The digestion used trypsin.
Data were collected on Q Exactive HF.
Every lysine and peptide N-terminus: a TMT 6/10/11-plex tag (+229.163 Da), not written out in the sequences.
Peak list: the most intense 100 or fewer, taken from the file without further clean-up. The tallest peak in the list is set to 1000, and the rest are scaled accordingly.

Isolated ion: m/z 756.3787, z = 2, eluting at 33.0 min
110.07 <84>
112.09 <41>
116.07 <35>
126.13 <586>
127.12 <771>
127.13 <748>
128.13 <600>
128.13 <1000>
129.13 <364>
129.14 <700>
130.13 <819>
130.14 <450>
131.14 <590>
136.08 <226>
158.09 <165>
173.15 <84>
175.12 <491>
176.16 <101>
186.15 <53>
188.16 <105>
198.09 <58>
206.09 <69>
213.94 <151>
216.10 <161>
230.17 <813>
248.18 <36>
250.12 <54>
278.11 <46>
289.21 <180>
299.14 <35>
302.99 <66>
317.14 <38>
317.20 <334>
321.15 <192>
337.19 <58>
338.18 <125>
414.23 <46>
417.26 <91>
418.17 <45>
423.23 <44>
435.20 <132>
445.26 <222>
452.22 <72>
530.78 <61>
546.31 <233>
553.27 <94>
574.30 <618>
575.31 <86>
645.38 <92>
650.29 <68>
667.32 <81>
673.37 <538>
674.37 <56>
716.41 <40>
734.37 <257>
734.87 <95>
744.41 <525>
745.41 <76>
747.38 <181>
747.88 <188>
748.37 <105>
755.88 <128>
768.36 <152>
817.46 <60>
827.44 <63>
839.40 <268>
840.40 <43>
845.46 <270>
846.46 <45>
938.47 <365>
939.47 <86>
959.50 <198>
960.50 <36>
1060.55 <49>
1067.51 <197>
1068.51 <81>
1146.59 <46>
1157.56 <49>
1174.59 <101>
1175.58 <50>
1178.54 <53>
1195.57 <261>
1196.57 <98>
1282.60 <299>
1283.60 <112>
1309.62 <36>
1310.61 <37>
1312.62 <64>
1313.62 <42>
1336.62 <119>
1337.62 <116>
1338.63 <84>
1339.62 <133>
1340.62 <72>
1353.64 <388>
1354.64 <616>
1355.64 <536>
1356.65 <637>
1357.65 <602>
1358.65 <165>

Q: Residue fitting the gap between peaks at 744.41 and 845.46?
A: With a residue mass of 101.05, threonine (T) matches the gap of 101.05.

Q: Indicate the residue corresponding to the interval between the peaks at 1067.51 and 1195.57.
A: A difference of 128.06 is observed; it matches glutamine (Q), residue mass 128.06.

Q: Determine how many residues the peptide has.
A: The peptide has 11 residues.

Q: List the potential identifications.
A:
#1 SQEVATNTNYR | firm

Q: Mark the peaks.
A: 175.12 y1; 338.18 y2; 452.22 y3; 553.27 y4; 667.32 y5; 768.36 y6; 839.40 y7; 938.47 y8; 1067.51 y9; 1195.57 y10; 317.20 b1; 445.26 b2; 574.30 b3; 673.37 b4; 744.41 b5; 845.46 b6; 959.50 b7; 1060.55 b8; 1174.59 b9; 158.09 y1-NH3; 321.15 y2-NH3; 435.20 y3-NH3; 650.29 y5-NH3; 1178.54 y10-NH3; 827.44 b6-H2O; 1157.56 b9-NH3; 289.21 a1; 417.26 a2; 546.31 a3; 645.38 a4; 716.41 a5; 817.46 a6; 1146.59 a9; 747.38 precursor-H2O 2+; 747.88 precursor-NH3 2+; 198.09 int. TN-H2O; 216.10 int. TN; 250.12 int. NY-CO; 278.11 int. NY; 299.14 int. TNT-H2O; 317.14 int. TNT; 112.09 immonium R-NH3; 136.08 immonium Y; 230.17 cleaved tag; 126.13 tag reporter; 127.12 tag reporter; 127.13 tag reporter; 128.13 tag reporter; 128.13 tag reporter; 129.13 tag reporter; 129.14 tag reporter; 130.13 tag reporter; 130.14 tag reporter; 131.14 tag reporter; 575.31 b3 M+1; 674.37 b4 M+1; 745.41 b5 M+1; 748.37 precursor-NH3 2+ M+1; 840.40 y7 M+1; 846.46 b6 M+1; 939.47 y8 M+1; 960.50 b7 M+1; 1068.51 y9 M+1; 1175.58 b9 M+1; 1196.57 y10 M+1

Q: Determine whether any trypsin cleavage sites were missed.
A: Missed cleavages: none.

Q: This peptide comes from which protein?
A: Nebulin (NEB, F6U1P4), residues 1636 to 1646.

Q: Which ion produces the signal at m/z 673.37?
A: At m/z 673.37 the ion is b4, which denotes the first 4 residues (SQEV), charge 1+.